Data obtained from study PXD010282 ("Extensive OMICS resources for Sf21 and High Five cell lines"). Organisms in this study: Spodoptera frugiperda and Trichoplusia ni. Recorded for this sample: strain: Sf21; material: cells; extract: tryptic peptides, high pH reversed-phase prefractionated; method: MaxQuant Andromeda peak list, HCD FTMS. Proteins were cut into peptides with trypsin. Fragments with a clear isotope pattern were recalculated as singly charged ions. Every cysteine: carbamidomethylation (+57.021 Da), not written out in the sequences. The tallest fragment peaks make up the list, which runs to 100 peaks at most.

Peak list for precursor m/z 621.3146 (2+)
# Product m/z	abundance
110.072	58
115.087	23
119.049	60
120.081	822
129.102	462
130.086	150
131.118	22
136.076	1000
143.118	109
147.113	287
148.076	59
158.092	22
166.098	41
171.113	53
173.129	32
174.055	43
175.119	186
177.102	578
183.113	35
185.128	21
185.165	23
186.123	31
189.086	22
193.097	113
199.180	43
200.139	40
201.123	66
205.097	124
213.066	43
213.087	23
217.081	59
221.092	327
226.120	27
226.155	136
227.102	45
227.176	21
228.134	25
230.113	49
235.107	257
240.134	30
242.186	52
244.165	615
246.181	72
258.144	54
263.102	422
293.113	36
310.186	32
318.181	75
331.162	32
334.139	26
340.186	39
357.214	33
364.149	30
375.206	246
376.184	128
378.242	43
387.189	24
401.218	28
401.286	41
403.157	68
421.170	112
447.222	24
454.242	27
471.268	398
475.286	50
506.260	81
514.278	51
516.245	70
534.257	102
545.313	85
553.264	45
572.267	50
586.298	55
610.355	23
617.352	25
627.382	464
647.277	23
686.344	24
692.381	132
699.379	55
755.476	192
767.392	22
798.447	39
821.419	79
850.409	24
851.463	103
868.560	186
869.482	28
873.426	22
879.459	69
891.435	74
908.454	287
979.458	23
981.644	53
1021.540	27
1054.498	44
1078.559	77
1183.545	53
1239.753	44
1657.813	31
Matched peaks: 147.113: y1 +K | 244.165: y2 +P | 375.206: y3 +M | 545.313: y5 +GI | 692.381: y6 +F | 821.419: y7 +E | 908.454: y8 +S | 1021.540: y9 +I | 1078.559: y10 +G | 221.092: b2 +YG | 129.102: y1-H2O | 130.086: y1-NH3 | 226.155: y2-H2O | 471.268: y4-NH3 | 891.435: y8-NH3 | 193.097: a2 | 143.118: internal-GI-CO | 171.113: internal-GI | 173.129: internal-IS-CO | 177.102: internal-FG-CO | 183.113: internal-IS-H2O | 189.086: internal-SE-CO | 201.123: internal-IS | 205.097: internal-FG | 217.081: internal-SE | 240.134: internal-GIS-H2O | 258.144: internal-GIS | 318.181: internal-FGI | 334.139: internal-EFG | 364.149: internal-SEF | 387.189: internal-GISE | 421.170: internal-SEFG | 447.222: internal-EFGI | 120.081: immonium F | 136.076: immonium Y
ID: YGISEFGIMPK (0.99)
Mods: none; Elemental formula: C58H88N12O16S; Precursor error: -1.2 ppm; Backbone bonds with an ion: 9 of 10; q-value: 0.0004; Order not shown by the fragments: G7-I8